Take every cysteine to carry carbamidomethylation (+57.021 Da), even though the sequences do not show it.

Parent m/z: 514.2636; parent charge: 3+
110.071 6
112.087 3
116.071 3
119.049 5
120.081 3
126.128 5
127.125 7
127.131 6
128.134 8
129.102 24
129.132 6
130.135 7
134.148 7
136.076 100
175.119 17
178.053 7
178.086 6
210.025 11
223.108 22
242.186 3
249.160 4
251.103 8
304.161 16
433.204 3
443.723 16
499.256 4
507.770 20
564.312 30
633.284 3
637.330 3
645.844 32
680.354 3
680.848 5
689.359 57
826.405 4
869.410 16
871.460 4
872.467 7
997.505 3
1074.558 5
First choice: YSYLKPRAEEER
Conf.: very strong
Next best: none
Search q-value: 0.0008
Organism: Mus musculus
Observed mass: 1539.769 Da
Assigned peaks:
imm R-NH3	112.087
imm Y	136.076
y1+	175.119
a2+	223.108
internal-LK	242.186
b2+	251.103
y2+	304.161
y3+	433.204
y7++	443.723
y8-NH3++	499.256
y8++	507.770
y9++	564.312
y5+	633.284
b5-H2O+	637.330
y10++	645.844
y11-H2O++	680.354
y11-NH3++	680.848
y11++	689.359
y7-NH3+	869.410
y8-NH3+	997.505

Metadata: Species in the dataset: Acyrthosiphon pisum and Mus musculus. Recorded for this sample: material: tissue membrane protein fraction (pooled TMT mix of six tissues); tmt channels: kidney, heart, brain, liver, brown adipose tissue, white adipose tissue (2 replicates each), tissue mixture; extract: SDC-ACE enriched de-palmitoylated peptides; method: TMTpro labelling, high pH RP fractionation, Orbitrap Exploris 480, HCD; fraction: high pH fraction 03. Protease: trypsin. MS2 fragmentation method: HCD.